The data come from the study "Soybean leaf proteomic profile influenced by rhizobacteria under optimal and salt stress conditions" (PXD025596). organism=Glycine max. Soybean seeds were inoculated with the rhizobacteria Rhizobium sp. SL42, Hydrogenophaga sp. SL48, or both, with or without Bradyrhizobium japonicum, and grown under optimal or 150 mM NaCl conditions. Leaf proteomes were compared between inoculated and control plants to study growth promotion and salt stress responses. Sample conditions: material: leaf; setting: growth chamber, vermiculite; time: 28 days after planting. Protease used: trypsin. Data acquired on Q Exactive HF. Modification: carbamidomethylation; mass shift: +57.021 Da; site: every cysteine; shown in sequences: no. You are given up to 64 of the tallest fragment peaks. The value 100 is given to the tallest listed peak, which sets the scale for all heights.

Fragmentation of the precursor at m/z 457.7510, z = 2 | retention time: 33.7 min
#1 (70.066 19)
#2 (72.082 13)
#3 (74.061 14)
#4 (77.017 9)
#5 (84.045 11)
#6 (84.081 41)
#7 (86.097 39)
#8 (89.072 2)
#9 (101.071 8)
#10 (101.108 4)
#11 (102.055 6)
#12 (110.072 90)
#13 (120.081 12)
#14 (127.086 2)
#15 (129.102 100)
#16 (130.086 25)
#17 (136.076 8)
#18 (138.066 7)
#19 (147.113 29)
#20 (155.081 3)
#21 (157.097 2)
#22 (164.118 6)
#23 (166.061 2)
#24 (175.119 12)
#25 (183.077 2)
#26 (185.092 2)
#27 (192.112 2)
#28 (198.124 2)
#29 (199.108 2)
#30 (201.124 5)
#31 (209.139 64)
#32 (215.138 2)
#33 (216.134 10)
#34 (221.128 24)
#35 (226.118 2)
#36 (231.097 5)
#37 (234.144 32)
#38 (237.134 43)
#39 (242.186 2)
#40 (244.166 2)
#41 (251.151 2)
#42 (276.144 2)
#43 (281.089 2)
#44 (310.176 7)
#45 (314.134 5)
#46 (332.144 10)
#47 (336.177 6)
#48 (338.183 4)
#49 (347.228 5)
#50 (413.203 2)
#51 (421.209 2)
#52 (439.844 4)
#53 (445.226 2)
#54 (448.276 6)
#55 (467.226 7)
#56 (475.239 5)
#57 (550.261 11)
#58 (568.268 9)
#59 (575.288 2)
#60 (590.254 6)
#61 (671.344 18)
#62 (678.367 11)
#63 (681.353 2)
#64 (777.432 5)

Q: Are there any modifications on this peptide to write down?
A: No, nothing to report.

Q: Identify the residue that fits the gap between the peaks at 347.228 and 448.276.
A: For a gap of 101.048, the match is threonine (T), with residue mass 101.048.

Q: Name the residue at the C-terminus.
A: Lysine, K.

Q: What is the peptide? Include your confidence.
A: HVTETLSK
Reliability: 99%

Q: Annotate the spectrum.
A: 72.082 [Imm-V], 74.061 [Imm-T], 84.045 [Imm-E-H2O], 84.081 [Imm-K-NH3], 86.097 [Imm-L/I], 101.108 [Imm-K], 102.055 [Imm-E], 110.072 [Imm-H], 129.102 [y1-H2O], 130.086 [y1-NH3], 147.113 [y1], 201.124 [internal VT], 209.139 [a2], 215.138 [internal TL], 216.134 [y2-H2O], 231.097 [internal TE], 234.144 [y2], 237.134 [b2], 314.134 [internal TET-H2O], 332.144 [internal TET], 338.183 [b3], 347.228 [y3], 445.226 [internal TETL], 448.276 [y4], 467.226 [b4], 550.261 [b5-H2O], 568.268 [b5], 678.367 [y6], 681.353 [b6], 777.432 [y7]